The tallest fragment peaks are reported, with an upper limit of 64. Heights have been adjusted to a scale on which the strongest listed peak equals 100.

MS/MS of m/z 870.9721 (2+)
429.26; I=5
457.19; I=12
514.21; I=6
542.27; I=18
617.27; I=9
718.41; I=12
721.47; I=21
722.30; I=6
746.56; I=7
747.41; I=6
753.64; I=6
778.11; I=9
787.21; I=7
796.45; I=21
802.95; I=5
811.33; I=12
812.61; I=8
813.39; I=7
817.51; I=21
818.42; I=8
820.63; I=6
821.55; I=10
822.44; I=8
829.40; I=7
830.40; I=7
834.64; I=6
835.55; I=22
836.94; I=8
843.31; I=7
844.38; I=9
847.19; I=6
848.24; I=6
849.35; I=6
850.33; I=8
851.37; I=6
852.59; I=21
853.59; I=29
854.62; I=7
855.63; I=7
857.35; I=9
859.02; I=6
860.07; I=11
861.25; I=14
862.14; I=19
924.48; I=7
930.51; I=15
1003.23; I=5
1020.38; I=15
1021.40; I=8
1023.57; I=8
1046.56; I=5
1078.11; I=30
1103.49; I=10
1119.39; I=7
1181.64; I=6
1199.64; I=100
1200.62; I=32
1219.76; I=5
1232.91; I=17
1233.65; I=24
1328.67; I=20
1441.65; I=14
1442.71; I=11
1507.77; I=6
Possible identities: {"LADIEPTAIVNEQISK": "fairly high, 90%"}
Calculated monoisotopic mass: 1739.9305 Da; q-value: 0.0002; Neutral mass: 1739.930 Da; Residues whose order the peaks leave open: L1-D3, P6-A8, N11-I14, S15-K16
Interpreted peaks: 718.41: y6 | 817.51: y7 +V | 930.51: y8 +I | 1199.64: y11 +PTA | 1328.67: y12 +E | 1441.65: y13 +I | 721.47: y13^2 | 542.27: b5 | 811.33: b8 +PTA | 924.48: b9 +I | 1023.57: b10 +V | 1507.77: b14 | 1181.64: y11-18 | 514.21: a5 | 862.14: parent-18^2 | 818.42: y7 isotope | 1200.62: y11 isotope | 1442.71: y13 isotope

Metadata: Digestion of the proteins employed trypsin. How were the ions fragmented? By CID. Fragment masses are of low resolution, good to about 0.5 m/z.